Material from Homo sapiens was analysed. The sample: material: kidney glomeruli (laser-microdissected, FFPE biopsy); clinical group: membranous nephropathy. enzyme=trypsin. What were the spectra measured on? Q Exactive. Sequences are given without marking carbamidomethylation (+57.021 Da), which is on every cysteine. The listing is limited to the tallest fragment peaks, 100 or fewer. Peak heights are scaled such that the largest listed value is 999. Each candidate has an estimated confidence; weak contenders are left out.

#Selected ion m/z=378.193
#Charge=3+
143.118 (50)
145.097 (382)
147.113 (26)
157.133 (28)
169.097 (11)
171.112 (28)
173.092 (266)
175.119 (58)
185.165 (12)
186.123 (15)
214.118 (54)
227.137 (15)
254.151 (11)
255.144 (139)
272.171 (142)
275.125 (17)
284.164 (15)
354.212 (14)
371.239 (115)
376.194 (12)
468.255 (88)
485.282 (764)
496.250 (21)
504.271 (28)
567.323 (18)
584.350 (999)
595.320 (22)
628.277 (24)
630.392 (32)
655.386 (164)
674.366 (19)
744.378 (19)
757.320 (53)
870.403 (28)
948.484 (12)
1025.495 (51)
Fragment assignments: 175.12 (y1) | 214.12 (b5²⁺)
Proposed peptide: KPSGGGRCTGR
Reliability: 60%
Alternatives: n/a
Precursor neutral mass: 1131.557 Da